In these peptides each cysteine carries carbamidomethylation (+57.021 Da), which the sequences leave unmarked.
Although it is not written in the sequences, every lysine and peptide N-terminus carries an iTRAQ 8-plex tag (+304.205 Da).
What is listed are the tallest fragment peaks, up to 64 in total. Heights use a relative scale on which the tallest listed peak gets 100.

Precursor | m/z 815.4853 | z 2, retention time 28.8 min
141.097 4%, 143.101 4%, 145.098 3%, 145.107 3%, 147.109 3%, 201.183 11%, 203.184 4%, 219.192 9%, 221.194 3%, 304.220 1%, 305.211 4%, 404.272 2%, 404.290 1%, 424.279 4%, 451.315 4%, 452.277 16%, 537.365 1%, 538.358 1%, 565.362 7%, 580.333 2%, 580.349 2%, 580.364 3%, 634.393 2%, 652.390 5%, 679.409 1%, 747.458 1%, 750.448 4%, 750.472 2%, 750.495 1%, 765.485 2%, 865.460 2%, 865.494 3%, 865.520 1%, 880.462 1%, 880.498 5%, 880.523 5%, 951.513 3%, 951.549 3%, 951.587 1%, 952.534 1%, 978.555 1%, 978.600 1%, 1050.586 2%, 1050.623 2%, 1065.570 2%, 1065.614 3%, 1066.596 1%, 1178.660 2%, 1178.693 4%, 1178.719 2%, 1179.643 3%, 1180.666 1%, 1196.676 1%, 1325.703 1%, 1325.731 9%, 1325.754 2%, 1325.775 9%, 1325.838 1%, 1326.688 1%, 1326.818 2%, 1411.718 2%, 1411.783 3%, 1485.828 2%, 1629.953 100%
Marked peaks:
| m/z | ion |
|---|---|
| 305.211 | whole tag |
| 424.279 | a1 |
| 451.315 | y1 |
| 452.277 | b1 |
| 537.365 | a2 |
| 565.362 | b2 |
| 580.364 | y2 |
| 634.393 | b3-18 |
| 652.390 | b3 |
| 747.458 | b4-18 |
| 750.472 | y4 |
| 765.485 | b4 |
| 865.494 | y5 |
| 880.498 | b5 |
| 951.549 | b6 |
| 1050.623 | b7 |
| 1065.614 | y7 |
| 1178.693 | y8 |
| 1179.643 | b8 |
First choice: FLSIDAVEK, 0.99
Elemental formula: C61[13C]14H124N16[15N]2O21 | Explained intensity: 25% | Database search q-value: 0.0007 | Observed mass: 1628.956 Da | Stretches of unproven order: none

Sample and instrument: Species of origin: Arachis hypogaea. Experimental condition: run type: fraction series; material: shell; extract: high-pH reversed-phase peptide fraction; itraq channels: mixed treatment conditions. Enzymatic digestion was performed using trypsin. Note that the instrument was TripleTOF 5600.